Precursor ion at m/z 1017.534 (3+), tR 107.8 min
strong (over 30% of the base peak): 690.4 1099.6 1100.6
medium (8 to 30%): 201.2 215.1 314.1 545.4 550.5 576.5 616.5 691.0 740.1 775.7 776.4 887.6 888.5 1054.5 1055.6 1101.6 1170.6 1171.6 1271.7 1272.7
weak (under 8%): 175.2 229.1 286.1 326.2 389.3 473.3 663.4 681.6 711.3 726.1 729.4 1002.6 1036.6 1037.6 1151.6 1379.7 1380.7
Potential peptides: {"EVFDLLEHAPIDVAVMTAPDGTLAGVLTR": 0.99}
Modifications: none; Chemical formula: C136H220N34O43S; Explained intensity: 80%; Cleavages seen: 16 of 28; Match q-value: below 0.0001; From protein: GMP reductase (guaB1, A0QYE8); Position in protein: 168-196; Measured neutral mass: 3049.580 Da
Peak annotations: [(1099.6, "y11"), (1100.6, "y11 M+1"), (690.4, "b12^2"), (887.6, "y9"), (740.1, "b13^2"), (550.5, "y11^2"), (1271.7, "y13"), (1054.5, "b9"), (775.7, "b14^2"), (1170.6, "y12"), (888.5, "y9 M+1"), (1055.6, "b9 M+1"), (1171.6, "y12 M+1"), (576.5, "b10^2"), (201.2, "a2"), (616.5, "y6"), (545.4, "y5"), (1272.7, "y13 M+1"), (1379.7, "b12"), (229.1, "b2"), (1002.6, "y10"), (1380.7, "b12 M+1"), (389.3, "y3"), (729.4, "y7"), (175.2, "y1"), (1151.6, "b10"), (473.3, "b4-18"), (1036.6, "b9-18")]

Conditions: Species of origin: Mycolicibacterium smegmatis. Sample conditions: material: whole cells; medium: Middlebrook 7H9; time: mid-exponential phase (OD600 0.8); genotype: nagA deletion mutant. Digestion: trypsin. MS/MS acquired on Orbitrap Fusion. MS2 resolution: low (0.5 m/z tolerance).